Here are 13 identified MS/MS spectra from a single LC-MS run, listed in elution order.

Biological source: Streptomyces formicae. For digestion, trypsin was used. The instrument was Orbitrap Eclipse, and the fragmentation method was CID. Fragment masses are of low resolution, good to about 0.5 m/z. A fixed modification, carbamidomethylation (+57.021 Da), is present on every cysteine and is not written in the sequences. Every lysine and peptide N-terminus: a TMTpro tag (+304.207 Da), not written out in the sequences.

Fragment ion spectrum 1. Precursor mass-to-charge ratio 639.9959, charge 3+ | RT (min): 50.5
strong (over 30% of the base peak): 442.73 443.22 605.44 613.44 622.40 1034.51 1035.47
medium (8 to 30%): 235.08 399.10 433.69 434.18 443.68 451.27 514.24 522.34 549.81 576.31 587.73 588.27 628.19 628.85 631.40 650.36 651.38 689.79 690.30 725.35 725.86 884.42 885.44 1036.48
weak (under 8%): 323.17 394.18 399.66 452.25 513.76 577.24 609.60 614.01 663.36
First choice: AAESGQADPHSLQFR
Est. probability: 0.90
Peak labels: y6++ (394.18) | y7-H2O++ (433.69) | y7++ (442.73) | b7-H2O++ (451.27) | b3 (576.31) | y11++ (628.19) | y5 (650.36) | b4 (663.36) | b12-H2O++ (725.86) | y7 (884.42) | b8 (1034.51) | b8 13C (1035.47)

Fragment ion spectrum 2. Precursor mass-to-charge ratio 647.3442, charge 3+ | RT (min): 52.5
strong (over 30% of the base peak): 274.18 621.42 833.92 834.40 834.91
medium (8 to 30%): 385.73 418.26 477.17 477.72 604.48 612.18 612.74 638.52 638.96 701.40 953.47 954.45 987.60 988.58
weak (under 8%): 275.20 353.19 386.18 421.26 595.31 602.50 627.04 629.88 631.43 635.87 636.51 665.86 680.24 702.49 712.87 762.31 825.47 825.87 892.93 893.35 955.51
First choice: IPSVSAQPDHSQDVR
Est. probability: 0.99
Peak labels: y2 (274.18) | b1 (418.26) | y8++ (477.72) | b3 (602.50) | y5 (604.48) | b4 (701.40) | b4 13C (702.49) | b13++ (834.40) | y8 (953.47) | b7 (987.60) | b7 13C (988.58)

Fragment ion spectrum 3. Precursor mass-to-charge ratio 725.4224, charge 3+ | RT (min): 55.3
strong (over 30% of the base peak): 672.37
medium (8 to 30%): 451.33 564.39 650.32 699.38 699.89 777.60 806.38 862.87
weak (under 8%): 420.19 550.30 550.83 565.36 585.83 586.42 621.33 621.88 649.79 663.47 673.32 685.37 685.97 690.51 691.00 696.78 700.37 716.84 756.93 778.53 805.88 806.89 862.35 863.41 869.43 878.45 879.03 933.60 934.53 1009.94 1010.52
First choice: SNVGHTQAAAGVGGVIK
Est. probability: 0.99
Peak labels: y1 (451.33) | b8++ (550.30) | y2 (564.39) | y2 13C (565.36) | b9++ (585.83) | b10++ (621.33) | b11++ (650.32) | y3 (663.47) | b12++ (699.38) | y5 (777.60) | y5 13C (778.53) | b15++ (806.38) | b16++ (862.87) | y7 (933.60) | b7-H2O (1010.52)

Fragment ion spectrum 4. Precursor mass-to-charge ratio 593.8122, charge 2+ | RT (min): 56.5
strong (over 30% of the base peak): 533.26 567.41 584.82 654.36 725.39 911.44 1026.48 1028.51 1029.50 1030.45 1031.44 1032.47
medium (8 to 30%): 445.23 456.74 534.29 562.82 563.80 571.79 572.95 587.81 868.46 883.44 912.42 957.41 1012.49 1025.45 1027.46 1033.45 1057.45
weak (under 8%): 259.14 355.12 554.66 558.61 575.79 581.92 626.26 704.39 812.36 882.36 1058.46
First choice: GYEAWTR
Est. probability: 0.98
Peak labels: y2-NH3 (259.14) | y3-NH3 (445.23) | y4 (533.26) | y4 13C (534.29) | precursor-H2O++ (584.82) | a3 (626.26) | b3 (654.36) | b4 (725.39) | a5 (883.44) | b5 (911.44) | b5 13C (912.42) | b6 (1012.49)

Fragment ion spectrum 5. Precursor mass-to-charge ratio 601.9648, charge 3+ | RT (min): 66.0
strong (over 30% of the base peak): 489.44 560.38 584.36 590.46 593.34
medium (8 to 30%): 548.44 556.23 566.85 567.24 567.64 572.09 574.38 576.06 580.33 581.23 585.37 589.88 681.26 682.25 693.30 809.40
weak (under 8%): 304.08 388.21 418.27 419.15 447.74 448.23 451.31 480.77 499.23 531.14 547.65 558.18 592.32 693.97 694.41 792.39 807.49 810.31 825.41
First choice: AGFINSTQDFDER
Est. probability: 0.90
Peak labels: y2 (304.08) | b7-H2O++ (489.44) | y8++ (499.23) | y9++ (556.23) | b3 (580.33) | y5 (681.26) | b4 or b10++ (693.30) | b5 (807.49) | y6 (809.40) | y6 13C (810.31)

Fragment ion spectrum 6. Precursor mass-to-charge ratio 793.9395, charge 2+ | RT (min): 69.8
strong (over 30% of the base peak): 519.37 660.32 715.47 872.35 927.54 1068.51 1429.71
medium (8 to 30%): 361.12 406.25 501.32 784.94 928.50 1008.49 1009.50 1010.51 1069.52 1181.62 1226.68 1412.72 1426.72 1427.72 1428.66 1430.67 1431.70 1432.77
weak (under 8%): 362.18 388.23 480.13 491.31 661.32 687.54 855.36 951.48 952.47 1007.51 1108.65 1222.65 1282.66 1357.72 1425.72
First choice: TLPVPDGLEGER
Est. probability: 0.99
Peak labels: y3 (361.12) | y7++ (388.23) | b1 (406.25) | a2 (491.31) | b2-H2O (501.32) | b2 (519.37) | y6 (660.32) | y6 13C (661.32) | a4 (687.54) | b4 (715.47) | precursor-H2O++ (784.94) | y8-NH3 (855.36) | y8 (872.35) | b6 (927.54) | b6 13C (928.50) | y10 (1068.51) | y10 13C (1069.52) | y11 (1181.62) | b9 (1226.68) | b11 (1412.72)

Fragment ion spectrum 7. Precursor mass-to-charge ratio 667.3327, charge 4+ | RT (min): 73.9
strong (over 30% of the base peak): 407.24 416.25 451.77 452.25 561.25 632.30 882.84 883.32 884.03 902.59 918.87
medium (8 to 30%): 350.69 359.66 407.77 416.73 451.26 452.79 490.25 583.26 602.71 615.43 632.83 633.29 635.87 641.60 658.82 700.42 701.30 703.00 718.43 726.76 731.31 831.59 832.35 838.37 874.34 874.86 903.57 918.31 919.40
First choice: AVAATIAPCEGESLCTVAADAER
Est. probability: 0.90
Peak labels: y4 (490.25) | y5 (561.25) | y6 (632.30) | b5-H2O (700.42) | b5-H2O 13C (701.30) | b5 (718.43) | y7 (731.31) | b6 (831.59) | y16++ (883.32) | b7 (902.59) | y17++ (918.87)

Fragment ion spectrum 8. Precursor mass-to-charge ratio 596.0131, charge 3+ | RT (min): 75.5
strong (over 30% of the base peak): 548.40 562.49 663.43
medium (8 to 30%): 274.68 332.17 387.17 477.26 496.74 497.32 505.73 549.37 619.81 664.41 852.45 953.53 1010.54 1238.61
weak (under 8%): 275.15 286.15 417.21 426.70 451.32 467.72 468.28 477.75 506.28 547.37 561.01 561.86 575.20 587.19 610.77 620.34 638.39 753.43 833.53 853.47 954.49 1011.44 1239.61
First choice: YGIDVTGIDPK
Est. probability: 0.99
Peak labels: y2++ (274.68) | y3++ (332.17) | y5++ (417.21) | b5++ (426.70) | y1 (451.32) | y6++ (467.72) | b6++ (477.26) | b7-H2O++ (496.74) | a2 (497.32) | b7++ (505.73) | y2 (548.40) | y2 13C (549.37) | b8++ (562.49) | b9-H2O++ (610.77) | b9++ (619.81) | b3 (638.39) | y3 (663.43) | y3 13C (664.41) | b4 (753.43) | y5 (833.53) | b5 (852.45) | b5 13C (853.47) | b6 (953.53) | b6 13C (954.49) | b7 (1010.54) | b7 13C (1011.44) | b9 (1238.61) | b9 13C (1239.61)

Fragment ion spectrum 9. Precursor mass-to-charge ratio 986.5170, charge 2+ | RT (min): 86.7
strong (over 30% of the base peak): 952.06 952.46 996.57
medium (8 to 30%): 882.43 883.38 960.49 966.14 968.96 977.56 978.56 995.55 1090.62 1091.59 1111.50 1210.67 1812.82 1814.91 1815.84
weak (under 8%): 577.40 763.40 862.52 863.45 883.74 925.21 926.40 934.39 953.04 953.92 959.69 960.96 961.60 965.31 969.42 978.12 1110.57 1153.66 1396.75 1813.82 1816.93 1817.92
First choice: GSQWVDLPTYAFQR
Est. probability: 0.90
Peak labels: b3 (577.40) | b4 (763.40) | b5 (862.52) | y7 (882.43) | b6-H2O (959.69) | b6-NH3 (960.49) | y8 (995.55) | b7 (1090.62) | y9 (1110.57)

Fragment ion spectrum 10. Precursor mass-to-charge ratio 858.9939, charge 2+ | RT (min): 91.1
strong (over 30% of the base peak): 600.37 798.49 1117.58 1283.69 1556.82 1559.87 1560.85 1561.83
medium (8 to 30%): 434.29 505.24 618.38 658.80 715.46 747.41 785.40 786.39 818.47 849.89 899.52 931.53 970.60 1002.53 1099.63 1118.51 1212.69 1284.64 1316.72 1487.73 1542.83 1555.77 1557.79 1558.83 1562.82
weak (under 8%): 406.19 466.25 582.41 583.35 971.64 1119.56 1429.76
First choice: EALEAIADQAILR
Est. probability: 0.99
Peak labels: a1 (406.19) | b1 (434.29) | b2 (505.24) | y5-H2O (582.41) | y5-NH3 (583.35) | y5 (600.37) | b3 (618.38) | y6 (715.46) | b4 (747.41) | y7 (786.39) | b5 (818.47) | precursor-H2O++ (849.89) | y8 (899.52) | b6 (931.53) | y9 (970.60) | y9 13C (971.64) | b7 (1002.53) | y10 (1099.63) | b8 (1117.58) | b8 13C (1118.51) | y11 (1212.69) | y12 (1283.69) | y12 13C (1284.64) | b10 (1316.72) | b11 (1429.76) | b12 (1542.83)

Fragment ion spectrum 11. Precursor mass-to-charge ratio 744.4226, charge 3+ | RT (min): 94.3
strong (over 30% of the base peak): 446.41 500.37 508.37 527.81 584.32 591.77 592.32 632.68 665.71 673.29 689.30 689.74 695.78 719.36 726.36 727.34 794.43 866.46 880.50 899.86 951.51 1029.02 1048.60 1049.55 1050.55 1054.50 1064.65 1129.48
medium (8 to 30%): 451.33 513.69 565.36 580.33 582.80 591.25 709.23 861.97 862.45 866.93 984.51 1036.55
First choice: VDFAGPYLLAHQDLLVR
Est. probability: 0.90
Peak labels: y4 (500.37) | y10-H2O++ (580.33) | b8++ (584.32) | y12++ or b4-H2O (719.36) | b5 (794.43) | y7-H2O (862.45) | b13++ (866.46) | y7 (880.50) | y8 (951.51) | b16++ (1029.02) | b7-H2O (1036.55) | b7 (1054.50) | y9 (1064.65)

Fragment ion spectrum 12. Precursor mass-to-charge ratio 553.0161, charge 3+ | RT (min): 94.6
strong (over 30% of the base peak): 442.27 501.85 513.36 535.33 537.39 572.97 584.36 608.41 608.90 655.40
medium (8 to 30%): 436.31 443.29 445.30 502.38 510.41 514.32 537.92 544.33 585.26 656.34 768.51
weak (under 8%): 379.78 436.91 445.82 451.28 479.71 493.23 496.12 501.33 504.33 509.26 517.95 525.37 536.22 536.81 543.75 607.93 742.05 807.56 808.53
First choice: TAVVTLLAAAPGLR
Est. probability: 0.90
Peak labels: y4 (442.27) | y4 13C (443.29) | b6++ (445.30) | b7++ (501.85) | y5 (513.36) | y5 13C (514.32) | b8++ (537.39) | b9++ (572.97) | y6 (584.36) | y6 13C (585.26) | b10++ (608.41) | y7 (655.40) | y7 13C (656.34) | b13++ (742.05) | y8 (768.51)

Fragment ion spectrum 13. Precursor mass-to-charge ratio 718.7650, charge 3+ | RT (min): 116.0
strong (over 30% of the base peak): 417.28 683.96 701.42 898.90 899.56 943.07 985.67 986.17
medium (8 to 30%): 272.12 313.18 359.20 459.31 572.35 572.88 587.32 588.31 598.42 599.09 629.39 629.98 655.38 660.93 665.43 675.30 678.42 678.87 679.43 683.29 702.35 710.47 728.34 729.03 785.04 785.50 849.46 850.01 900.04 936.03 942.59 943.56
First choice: LADAVAAGLGLVVLEVSPR
Est. probability: 0.90
Peak labels: y2 (272.12) | y3 (359.20) | b10++ (572.35) | y5 (587.32) | y13++ (655.38) | b4 (675.30) | b12++ (678.87) | y6-NH3 (683.29) | b13++ (728.34) | b15++ (849.46) | b16++ (898.90)